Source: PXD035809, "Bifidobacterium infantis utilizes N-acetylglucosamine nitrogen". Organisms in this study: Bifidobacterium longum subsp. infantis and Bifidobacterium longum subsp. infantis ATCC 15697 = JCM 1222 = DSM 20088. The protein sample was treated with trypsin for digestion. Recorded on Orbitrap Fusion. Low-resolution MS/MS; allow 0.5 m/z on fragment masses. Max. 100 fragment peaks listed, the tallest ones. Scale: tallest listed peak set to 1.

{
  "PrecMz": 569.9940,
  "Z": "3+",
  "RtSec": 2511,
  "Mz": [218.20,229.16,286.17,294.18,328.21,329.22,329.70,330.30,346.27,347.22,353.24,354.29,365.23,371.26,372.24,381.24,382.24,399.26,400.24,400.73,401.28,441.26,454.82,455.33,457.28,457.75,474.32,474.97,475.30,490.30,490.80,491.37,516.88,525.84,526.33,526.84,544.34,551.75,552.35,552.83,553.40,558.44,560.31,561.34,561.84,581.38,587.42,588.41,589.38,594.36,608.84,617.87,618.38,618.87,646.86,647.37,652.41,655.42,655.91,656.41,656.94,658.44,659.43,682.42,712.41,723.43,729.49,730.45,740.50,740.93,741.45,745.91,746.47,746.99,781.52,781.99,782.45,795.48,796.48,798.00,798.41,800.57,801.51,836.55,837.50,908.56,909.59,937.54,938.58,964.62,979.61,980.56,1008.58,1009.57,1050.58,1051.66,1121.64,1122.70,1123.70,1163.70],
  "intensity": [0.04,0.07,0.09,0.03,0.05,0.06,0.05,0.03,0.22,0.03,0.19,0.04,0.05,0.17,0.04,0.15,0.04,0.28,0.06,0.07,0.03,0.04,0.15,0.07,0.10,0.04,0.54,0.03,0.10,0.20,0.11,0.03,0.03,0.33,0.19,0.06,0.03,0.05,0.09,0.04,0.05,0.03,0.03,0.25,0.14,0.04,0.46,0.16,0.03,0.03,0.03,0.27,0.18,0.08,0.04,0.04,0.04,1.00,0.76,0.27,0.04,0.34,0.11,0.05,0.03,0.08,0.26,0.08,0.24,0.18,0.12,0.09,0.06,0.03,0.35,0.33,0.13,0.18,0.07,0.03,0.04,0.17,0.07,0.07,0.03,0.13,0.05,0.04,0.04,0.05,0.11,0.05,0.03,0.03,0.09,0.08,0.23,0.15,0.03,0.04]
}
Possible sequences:
  LDGIPADILAAALQQAK 99%
Calculated monoisotopic mass: 1706.9567 Da
Mass error: +2.0 ppm
Bond coverage: 14 of 16
Protein: Polyribonucleotide nucleotidyltransferase (pnp, B7GNH2)
Residues: 546-562
Observed mass: 1706.960 Da
Order not shown by the fragments: P5-D7
Peak assignments: y2 at 218.20 | b2 at 229.16 | b3 at 286.17 | y3-H2O at 328.21 | y3-NH3 at 329.22 | y3 at 346.27 | a4 at 371.26 | b4-H2O at 381.24 | b4-H2O 13C at 382.24 | b4 at 399.26 | b4 13C at 400.24 | b9 2+ at 454.82 | y4-NH3 or y9 2+ at 457.28 | y4 at 474.32 | b10 2+ at 490.30 | b11 2+ at 525.84 | b12-H2O 2+ at 552.35 | b12 2+ at 561.34 | y5 at 587.42 | y5 13C at 588.41 | b13 2+ at 617.87 | y13 2+ at 655.42 | y6 at 658.44 | y6 13C at 659.43 | b7 at 682.42 | y7 at 729.49 | y7 13C at 730.45 | y15 2+ at 740.50 | b15 2+ at 745.91 | b16 2+ at 781.52 | b8 at 795.48 | b8 13C at 796.48 | y16 2+ at 798.00 | y8 at 800.57 | y8 13C at 801.51 | b9 at 908.56 | b9 13C at 909.59 | b10 at 979.61 | b10 13C at 980.56 | b11 at 1050.58 | b12 at 1121.64 | b12 13C at 1122.70